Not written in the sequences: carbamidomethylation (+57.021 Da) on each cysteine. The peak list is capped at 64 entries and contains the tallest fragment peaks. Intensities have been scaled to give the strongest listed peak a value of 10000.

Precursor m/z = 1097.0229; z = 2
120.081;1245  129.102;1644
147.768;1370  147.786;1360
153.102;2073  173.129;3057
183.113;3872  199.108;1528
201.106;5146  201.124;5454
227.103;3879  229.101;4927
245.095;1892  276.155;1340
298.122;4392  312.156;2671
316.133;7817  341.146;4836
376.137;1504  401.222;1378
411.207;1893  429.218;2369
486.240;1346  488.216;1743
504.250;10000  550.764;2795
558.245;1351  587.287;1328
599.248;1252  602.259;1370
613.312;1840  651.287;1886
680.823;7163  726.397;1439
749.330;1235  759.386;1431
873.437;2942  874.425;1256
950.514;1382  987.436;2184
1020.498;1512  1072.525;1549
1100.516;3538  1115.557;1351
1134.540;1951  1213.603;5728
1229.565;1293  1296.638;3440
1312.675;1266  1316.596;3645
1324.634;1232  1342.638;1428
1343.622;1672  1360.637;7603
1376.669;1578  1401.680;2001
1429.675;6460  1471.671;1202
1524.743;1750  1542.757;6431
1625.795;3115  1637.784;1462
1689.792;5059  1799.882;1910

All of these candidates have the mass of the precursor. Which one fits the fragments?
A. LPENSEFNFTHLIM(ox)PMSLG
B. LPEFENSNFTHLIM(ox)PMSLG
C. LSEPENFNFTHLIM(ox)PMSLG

Which one? C, LSEPENFNFTHLIM(ox)PMSLG. Totals of matched b and y ions: 9 for A, 9 for B and 11 for C.

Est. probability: 99%
Fragment assignments: 120.081 imm F, 173.129 a2+, 183.113 b2-H2O+, 201.124 b2+, 276.155 y3+, 298.122 internal PMS-H2O, 312.156 b3-H2O+, 316.133 internal PMS, 341.146 internal PEN, 376.137 internal M(ox)PM, 429.218 internal PMSL, 486.240 y5-H2O+, 488.216 internal PENF, 504.250 y5+, 587.287 y6-CH4SO+, 602.259 internal PENFN, 651.287 y6+, 749.330 internal PENFNF, 950.514 y9-CH4SO+, 1115.557 y10+, 1312.675 y12-CH4SO+, 1316.596 b11+, 1376.669 y12+, 1401.680 a12+, 1429.675 b12+, 1524.743 b13-H2O+, 1542.757 b13+, 1625.795 b14-CH4SO+, 1637.784 y14+, 1689.792 b14+, 1799.882 y16-CH4SO+